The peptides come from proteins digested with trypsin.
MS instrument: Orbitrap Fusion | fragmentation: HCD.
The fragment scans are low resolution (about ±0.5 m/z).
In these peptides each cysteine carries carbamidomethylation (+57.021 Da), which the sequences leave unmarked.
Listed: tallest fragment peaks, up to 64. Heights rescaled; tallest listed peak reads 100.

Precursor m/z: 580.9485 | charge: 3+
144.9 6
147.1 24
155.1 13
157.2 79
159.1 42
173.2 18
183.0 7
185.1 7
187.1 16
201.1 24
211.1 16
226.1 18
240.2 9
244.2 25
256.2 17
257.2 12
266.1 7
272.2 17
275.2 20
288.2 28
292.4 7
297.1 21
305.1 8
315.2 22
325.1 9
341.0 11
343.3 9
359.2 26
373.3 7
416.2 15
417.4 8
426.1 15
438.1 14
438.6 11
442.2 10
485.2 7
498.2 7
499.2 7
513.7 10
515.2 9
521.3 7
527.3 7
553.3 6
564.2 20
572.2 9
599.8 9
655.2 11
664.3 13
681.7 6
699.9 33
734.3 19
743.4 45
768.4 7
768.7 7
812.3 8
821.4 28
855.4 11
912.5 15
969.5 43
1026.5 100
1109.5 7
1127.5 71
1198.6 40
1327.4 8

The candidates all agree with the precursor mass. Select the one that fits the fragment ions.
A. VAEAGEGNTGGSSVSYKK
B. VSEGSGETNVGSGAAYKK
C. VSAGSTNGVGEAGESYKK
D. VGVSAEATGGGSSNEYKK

D fits best.

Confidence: 99%
Labelled peaks:
147.1 → y1
157.2 → b2
256.2 → b3
272.2 → b6²⁺
275.2 → y2
315.2 → a4
325.1 → b4-H2O
343.3 → b4
438.1 → y3
485.2 → y9²⁺
513.7 → y10²⁺
564.2 → y11²⁺
599.8 → y12²⁺
664.3 → y13²⁺ or y5-NH3
699.9 → y14²⁺
743.4 → y15²⁺
768.4 → y6
821.4 → y17²⁺
855.4 → y7
912.5 → y8
969.5 → y9
1026.5 → y10
1109.5 → y11-H2O
1127.5 → y11
1198.6 → y12